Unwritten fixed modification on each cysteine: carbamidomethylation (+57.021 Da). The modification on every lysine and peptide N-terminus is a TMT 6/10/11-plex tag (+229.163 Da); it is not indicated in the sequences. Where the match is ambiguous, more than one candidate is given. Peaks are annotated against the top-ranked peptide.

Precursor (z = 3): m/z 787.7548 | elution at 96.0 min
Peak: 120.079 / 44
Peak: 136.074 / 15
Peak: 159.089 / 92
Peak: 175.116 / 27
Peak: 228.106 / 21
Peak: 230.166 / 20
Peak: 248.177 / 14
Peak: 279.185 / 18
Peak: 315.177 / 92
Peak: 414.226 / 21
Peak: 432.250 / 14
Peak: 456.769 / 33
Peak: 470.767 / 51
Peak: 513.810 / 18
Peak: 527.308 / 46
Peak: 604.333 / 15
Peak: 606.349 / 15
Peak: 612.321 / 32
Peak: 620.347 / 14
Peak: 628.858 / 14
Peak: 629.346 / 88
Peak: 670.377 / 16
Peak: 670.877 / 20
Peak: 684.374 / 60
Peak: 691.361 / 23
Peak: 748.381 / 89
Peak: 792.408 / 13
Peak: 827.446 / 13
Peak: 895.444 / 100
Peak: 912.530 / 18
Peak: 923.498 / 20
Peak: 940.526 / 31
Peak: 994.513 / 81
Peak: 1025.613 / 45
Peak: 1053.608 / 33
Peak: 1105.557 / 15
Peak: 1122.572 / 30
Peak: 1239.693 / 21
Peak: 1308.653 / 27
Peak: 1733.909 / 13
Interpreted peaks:
imm(F): 120.079
imm(W): 159.089
y1: 175.116
tag ion: 230.166
b3^2: 315.177
b5^2: 414.226
y4: 432.250
b6^2: 470.767
b7^2: 527.308
y6: 604.333
b3-17: 612.321
b8^2: 620.347
b3: 629.346
b9^2: 684.374
y7: 691.361
y8: 748.381
b5: 827.446
y9: 895.444
a6: 912.530
b6-17: 923.498
b6: 940.526
y10: 994.513
a7: 1025.613
b7: 1053.608
y11-17: 1105.557
y11: 1122.572
b8: 1239.693
y12: 1308.653
Top hit: RQDPTLLWQVFGSATGVTR - 0.99
Monoisotopic mass: 2360.2804 Da
Explained intensity: 85%
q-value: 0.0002
Source protein: Voltage-dependent calcium channel subunit alpha-2/delta-2 (Cacna2d2, Q6PHS9)
Residues: 243-261
Measured neutral mass: 2360.243 Da
Residues whose order the peaks leave open: R1-D3, P4-T5, A14-T15, G16-T18

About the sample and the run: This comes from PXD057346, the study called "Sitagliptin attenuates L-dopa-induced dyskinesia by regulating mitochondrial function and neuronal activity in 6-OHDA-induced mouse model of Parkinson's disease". The sample was obtained from Mus musculus. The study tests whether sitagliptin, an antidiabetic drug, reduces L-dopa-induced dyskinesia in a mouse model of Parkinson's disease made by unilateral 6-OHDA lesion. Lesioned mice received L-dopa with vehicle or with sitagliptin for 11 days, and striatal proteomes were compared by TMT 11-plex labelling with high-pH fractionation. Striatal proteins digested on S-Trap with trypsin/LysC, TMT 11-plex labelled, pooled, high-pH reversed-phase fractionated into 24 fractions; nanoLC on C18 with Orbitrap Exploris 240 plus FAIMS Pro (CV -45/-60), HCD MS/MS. Sample conditions: run type: fraction series; material: striatum; mixed conditions: vehicle + L-dopa and sitagliptin + L-dopa; fraction: fraction 05. Protease used: trypsin. These are HCD spectra acquired on Orbitrap Exploris 240.